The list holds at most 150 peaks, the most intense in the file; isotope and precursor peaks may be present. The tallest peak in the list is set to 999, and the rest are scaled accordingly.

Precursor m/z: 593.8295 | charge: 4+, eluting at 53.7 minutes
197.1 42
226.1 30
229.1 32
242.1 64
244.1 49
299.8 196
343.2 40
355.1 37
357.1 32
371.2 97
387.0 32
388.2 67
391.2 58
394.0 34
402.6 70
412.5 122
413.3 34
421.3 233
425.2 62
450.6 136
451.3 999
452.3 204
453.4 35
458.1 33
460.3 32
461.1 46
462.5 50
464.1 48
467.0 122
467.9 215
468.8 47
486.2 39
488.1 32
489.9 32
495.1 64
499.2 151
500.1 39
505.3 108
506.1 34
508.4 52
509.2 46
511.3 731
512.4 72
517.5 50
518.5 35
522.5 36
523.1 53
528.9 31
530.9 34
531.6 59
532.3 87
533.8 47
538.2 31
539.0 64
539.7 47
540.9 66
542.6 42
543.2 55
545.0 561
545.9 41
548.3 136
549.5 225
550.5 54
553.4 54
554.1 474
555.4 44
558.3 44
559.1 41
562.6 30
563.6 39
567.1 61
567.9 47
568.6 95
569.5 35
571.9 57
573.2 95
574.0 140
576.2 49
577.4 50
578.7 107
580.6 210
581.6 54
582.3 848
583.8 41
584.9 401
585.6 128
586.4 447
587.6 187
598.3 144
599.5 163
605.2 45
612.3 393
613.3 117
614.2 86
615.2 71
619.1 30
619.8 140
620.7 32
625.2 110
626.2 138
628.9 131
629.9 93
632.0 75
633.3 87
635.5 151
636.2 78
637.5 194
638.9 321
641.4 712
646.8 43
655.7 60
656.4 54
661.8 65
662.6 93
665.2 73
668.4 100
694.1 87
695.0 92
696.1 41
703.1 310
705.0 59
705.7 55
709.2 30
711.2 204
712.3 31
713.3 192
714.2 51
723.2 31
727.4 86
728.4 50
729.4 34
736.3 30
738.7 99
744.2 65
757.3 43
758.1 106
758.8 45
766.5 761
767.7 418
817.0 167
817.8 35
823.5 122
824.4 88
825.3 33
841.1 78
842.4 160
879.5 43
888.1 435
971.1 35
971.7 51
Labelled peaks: {"451.3": "y1", "598.3": "y2", "299.8": "y2++", "727.4": "y3", "637.5": "y5++", "511.3": "y7+++", "554.1": "y8+++", "711.2": "y12+++", "242.1": "b3", "371.2": "b4", "499.2": "b5", "612.3": "b6", "713.3": "b7", "842.4": "b8", "888.1": "b13++", "823.5": "b12++ or y4-H2O", "452.3": "y1 isotope", "500.1": "b5 isotope", "613.3": "b6 isotope", "714.2": "b7 isotope", "728.4": "y3 isotope"}
Suggested sequence: AAVEQLTEEQK[TMTpro]NEFK[TMTpro]
Match probability: 0.99
Calculated mass: 2371.2880 Da; Mass error: +0.4 ppm; Intensity explained: 28%; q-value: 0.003; Source protein: Troponin C, slow skeletal and cardiac muscles (TNNC1, P63316); Species: Homo sapiens; Observed mass: 2371.289 Da; Order taken from the database: A1-V3, E9-Q10, K11-N12

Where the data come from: In terms of species, the sample is from Homo sapiens. The peptides result from digestion with trypsin. Setup: Orbitrap Fusion Lumos, CID. Low-resolution MS/MS; allow 0.5 m/z on fragment masses.